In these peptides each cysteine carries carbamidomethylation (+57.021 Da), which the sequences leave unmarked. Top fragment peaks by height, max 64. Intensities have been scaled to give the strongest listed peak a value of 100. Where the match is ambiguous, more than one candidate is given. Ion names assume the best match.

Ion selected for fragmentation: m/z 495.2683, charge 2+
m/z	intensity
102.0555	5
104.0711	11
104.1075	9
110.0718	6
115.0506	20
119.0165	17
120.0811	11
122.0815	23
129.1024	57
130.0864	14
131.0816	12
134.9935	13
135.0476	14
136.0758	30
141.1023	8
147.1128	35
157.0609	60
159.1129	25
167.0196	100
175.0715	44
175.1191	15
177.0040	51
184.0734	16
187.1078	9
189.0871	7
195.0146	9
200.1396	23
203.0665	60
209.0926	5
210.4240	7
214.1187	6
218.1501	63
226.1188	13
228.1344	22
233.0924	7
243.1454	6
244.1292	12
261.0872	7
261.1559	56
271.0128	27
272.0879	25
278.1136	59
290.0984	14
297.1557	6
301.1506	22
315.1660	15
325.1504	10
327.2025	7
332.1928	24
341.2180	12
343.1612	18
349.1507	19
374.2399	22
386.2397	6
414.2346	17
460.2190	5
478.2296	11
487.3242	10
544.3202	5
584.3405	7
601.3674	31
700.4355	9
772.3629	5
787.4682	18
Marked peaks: 129.1024 = y1-H2O, 130.0864 = y1-NH3, 147.1128 = y1, 175.0715 = a2, 203.0665 = b2, 243.1454 = y2-H2O, 244.1292 = y2-NH3, 261.1559 = y2, 272.0879 = b3-H2O, 290.0984 = b3, 301.1506 = int. SVN, 327.2025 = int. VNL, 341.2180 = int. NLI, 374.2399 = y3, 414.2346 = int. SVNL, 487.3242 = y4, 584.3405 = y5-NH3, 601.3674 = y5, 700.4355 = y6, 787.4682 = y7
Best candidate: SDSVNLINK
Confidence: 0.99
Alternative assignments: none close
PTMs: none
Intensity explained: 37%
Measured neutral mass: 988.522 Da

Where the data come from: Sampled organism(s): Macrostomum lignano. Sample details: strain: DV1. Protease for the digest: trypsin. Instrument: Q Exactive, HCD.